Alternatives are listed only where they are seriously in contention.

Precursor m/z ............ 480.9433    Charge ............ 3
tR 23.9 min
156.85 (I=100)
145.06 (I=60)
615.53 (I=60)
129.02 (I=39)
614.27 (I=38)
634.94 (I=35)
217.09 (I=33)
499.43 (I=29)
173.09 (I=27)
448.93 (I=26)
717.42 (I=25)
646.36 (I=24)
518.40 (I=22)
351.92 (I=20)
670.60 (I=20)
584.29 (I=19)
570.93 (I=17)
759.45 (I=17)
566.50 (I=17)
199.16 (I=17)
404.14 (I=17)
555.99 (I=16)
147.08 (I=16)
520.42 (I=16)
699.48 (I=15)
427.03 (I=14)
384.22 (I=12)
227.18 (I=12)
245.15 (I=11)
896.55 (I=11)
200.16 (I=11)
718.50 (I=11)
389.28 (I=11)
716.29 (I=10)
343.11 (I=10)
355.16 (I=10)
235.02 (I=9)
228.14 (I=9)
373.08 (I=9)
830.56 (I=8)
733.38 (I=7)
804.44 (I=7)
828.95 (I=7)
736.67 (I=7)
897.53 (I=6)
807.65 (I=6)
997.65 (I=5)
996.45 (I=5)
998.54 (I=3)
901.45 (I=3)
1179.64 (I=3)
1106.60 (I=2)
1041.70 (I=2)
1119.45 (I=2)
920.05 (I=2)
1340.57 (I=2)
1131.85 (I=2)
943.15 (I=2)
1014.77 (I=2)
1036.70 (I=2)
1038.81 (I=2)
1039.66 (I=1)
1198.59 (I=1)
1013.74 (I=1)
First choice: TATGLTHIIETRK (prob. 99%)
Calculated mass: 1439.8096 Da
Explained intensity: 40%
Bonds covered: 10 of 12
Source protein: Intermembrane lipid transfer protein VPS13C (Vps13c, Q8BX70)
Location: 673-685
Protein's organism: Mus musculus
Observed mass: 1439.808 Da
Order not fixed by the main ion series: I9-E10, T11-R12
Fragment annotation:
147.08,y1
404.14,y3
646.36,y5
759.45,y6
896.55,y7
448.93,y7 2+
997.65,y8
499.43,y8 2+
555.99,y9 2+
584.29,y10 2+
634.94,y11 2+
670.60,y12 2+
173.09,b2
129.02,y1-H2O
389.28,b8-H2O 2+
145.06,a2
897.53,y7 isotope
998.54,y8 isotope

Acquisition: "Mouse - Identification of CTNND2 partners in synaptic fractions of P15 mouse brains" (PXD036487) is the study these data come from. The sample was sourced from Mus musculus. Sample conditions: strain: Swiss; material: brain synaptic membrane fraction; time: postnatal day 15. The peptides come from proteins digested with trypsin. MS instrument: Orbitrap Fusion | fragmentation: HCD. Fragment masses are of low resolution, good to about 0.5 m/z.